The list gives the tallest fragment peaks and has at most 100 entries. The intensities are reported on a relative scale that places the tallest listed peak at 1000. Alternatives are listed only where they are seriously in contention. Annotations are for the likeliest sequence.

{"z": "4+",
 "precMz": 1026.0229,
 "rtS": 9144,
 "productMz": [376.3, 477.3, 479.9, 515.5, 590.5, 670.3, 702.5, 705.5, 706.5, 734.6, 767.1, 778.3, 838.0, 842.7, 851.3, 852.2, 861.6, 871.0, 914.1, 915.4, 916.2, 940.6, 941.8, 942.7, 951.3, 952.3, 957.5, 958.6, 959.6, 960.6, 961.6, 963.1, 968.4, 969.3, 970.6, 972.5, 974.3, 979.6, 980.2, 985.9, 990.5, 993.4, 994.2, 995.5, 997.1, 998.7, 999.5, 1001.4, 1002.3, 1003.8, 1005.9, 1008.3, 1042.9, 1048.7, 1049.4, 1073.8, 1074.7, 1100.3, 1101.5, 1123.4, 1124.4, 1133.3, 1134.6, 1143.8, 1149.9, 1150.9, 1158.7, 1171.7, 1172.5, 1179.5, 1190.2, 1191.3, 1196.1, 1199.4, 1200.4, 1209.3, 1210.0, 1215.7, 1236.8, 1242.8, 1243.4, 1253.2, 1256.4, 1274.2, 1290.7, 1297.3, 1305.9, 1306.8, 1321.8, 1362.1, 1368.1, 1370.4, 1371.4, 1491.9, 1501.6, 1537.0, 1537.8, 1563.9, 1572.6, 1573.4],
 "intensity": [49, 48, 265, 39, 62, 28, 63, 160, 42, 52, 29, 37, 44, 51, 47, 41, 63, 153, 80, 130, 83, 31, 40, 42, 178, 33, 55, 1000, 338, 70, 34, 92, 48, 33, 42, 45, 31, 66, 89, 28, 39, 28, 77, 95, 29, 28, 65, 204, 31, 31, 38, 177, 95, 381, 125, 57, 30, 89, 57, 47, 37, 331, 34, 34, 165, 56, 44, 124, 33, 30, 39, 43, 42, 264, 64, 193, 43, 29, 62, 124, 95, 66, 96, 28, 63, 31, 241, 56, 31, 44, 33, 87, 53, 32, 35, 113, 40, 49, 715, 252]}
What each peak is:
- 376.3: y(1)+ +K[+229.1629]
- 477.3: y(2)+ +T
- 590.5: y(3)+ +L
- 705.5: y(4)+ +D
- 861.6: y(6)+ +GV
- 958.6: y(7)+ +P
- 479.9: y(7)++
- 1215.7: y(10)+ +DAA
- 1491.9: y(12)+ +EM[+15.9949]
- 995.5: y(17)++
- 1274.2: y(23)++
- 702.5: b(2)+ +[+229.1629]-K[+229.1629]N[+0.9840]
- 968.4: b(4)+ +HE
- 915.4: b(11)++
- 951.3: b(12)++ +A
- 1008.3: b(14)++ +GG
- 1149.9: b(17)++ +PGE
- 1199.4: b(18)++ +V
- 1256.4: b(19)++ +N
- 1305.9: b(20)++ +V
- 871.0: b(20)+++
- 1370.4: b(21)++ +E
- 963.1: b(22)+++ +M[+15.9949]
- 1001.4: b(23)+++ +D
- 1537.0: b(24)++ +A
- 1572.6: b(25)++ +A
- 1048.7: b(25)+++
- 1133.3: b(28)+++ +PGV
- 1209.3: b(30)+++ +DL
- 1242.8: b(31)+++ +T
- 706.5: y(4)+ isotope
- 959.6: y(7)+ isotope
- 969.3: b(4)+ isotope
Proposed peptide: [+229.1629]-K[+229.1629]N[+0.9840]HEEELQSFQAGGPGEVNVEM[+15.9949]DAAPGVDLTK[+229.1629] [90%]
Modifications: a TMT 6/10/11-plex tag on the N-terminus, a TMT 6/10/11-plex tag on K1, deamidation on N2, oxidation on M22 and a TMT 6/10/11-plex tag on K32 | Elemental formula: C168[13C]12H285N42[15N]3O61S | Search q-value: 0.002 | Source protein: Keratin, type I cytoskeletal 12 (Krt12, Q64291) | Location: 258-289 | Neutral mass: 4100.062 Da | Stretches of unproven order: K1-N2, H3-E4, E5-S9, F10-Q11, G16-E17, G27-V28

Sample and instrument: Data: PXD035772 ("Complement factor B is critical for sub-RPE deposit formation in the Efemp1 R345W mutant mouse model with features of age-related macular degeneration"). In terms of species, the sample is from Mus musculus. Protease: trypsin. MS/MS on Orbitrap Fusion Lumos, fragmentation by CID. Fragment m/z values are accurate only to about 0.5.